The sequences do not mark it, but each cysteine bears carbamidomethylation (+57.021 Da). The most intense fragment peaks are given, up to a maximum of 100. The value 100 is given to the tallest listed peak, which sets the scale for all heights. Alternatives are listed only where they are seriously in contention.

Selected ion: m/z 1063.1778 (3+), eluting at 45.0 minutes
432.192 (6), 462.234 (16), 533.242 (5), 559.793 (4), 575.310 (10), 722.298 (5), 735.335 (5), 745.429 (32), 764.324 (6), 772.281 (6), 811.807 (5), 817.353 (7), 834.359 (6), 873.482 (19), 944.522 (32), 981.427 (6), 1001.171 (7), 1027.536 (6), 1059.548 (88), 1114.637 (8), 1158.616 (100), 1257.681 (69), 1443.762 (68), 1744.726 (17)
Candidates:
- M(ox)LGNTETAFDSAQSQFWVVDAQGLITEGR [90%]
Mods: oxidation on M1
Calculated monoisotopic mass: 3186.4928 Da
Share of listed intensity explained: 90%
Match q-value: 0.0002
Protein match: NAD-dependent malic enzyme 1, mitochondrial (NAD-ME1, Q9SIU0)
Protein positions: 363-391
Precursor neutral mass: 3186.512 Da
Interpreted peaks: y11 1158.616 | y10 1059.548 | y12 1257.681 | y13 1443.762 | y7 745.429 | y9 944.522 | y8 873.482 | b16 1744.726 | y4 462.234 | y5 575.310 | b8-NH3 817.353 | b4 432.192 | b9 981.427 | b8 834.359 | b5 533.242

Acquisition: Sample from Arabidopsis thaliana. Protease used: trypsin. Spectrometer: Q Exactive.